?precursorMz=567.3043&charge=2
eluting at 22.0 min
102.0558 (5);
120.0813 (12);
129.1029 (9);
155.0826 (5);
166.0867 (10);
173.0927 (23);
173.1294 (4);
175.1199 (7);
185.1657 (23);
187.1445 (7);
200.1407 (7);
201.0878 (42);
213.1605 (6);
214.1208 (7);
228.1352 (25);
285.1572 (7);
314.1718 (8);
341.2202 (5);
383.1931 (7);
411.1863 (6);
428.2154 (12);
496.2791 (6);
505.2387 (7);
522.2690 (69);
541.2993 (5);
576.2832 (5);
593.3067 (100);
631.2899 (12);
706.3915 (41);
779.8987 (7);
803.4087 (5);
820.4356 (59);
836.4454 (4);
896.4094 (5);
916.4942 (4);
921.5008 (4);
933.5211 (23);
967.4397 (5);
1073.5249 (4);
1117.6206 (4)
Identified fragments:
175.12: y1 +R
522.27: y4 +PSY
593.31: y5 +A
706.39: y6 +I
820.44: y7 +N
933.52: y8 +L
201.09: b2 +AE
314.17: b3 +L
428.22: b4 +N
541.30: b5 +I
505.24: y4-NH3
576.28: y5-NH3
803.41: y7-NH3
916.49: y8-NH3
411.19: b4-NH3
173.09: a2
200.14: int(LN-CO)
228.14: int(LN)
341.22: int(LNI)
102.06: immonium E
Putative IDs:
  AELNIAPSYR: 99%
Monoisotopic mass: 1132.5877 Da; Source protein: Valine--tRNA ligase (valS, Q72E47); Species: Nitratidesulfovibrio vulgaris; Measured neutral mass: 1132.594 Da

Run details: The study's record names Nitratidesulfovibrio vulgaris str. Hildenborough and Methanococcus maripaludis S2. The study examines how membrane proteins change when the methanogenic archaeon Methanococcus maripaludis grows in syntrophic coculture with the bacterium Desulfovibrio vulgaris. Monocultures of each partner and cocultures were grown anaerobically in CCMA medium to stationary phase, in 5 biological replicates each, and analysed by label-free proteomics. Sample details: material: whole cells; medium: CCMA medium, anaerobic, 37 °C; time: stationary phase. The proteins were cleaved with trypsin. Instrument: Orbitrap Exploris 480; fragmentation: HCD.